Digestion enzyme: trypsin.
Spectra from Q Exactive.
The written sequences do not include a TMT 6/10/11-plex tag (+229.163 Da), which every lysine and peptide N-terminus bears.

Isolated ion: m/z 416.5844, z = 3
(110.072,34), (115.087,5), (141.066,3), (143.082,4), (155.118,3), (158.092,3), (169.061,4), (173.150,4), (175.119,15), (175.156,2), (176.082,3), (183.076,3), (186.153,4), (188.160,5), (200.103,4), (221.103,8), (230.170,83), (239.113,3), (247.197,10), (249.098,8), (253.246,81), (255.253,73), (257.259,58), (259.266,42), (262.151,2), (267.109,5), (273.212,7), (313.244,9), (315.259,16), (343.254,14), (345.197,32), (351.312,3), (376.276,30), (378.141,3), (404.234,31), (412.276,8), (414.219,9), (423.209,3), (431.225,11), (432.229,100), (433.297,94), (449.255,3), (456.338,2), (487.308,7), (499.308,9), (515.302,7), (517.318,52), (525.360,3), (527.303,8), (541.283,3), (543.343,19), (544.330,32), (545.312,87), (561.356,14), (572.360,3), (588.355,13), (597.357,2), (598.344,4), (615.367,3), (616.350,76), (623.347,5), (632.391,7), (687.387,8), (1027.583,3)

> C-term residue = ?
That is lysine (K).

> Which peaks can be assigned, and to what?
y1 376.276, y2 433.297, y3 561.356, y4 632.391, b1 345.197, b2 432.229, b3 545.312, b4 616.350, b5 687.387, y3-H2O 543.343, y3-NH3 544.330, y4-NH3 615.367, b2-H2O 414.219, b3-H2O 527.303, b4-H2O 598.344, a2 404.234, a3 517.318, a4 588.355, internal AA-CO 115.087, internal AA 143.082, internal AQ 200.103, cleaved tag 230.170

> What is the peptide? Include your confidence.
DSIAAQGK
Estimated probability: 99%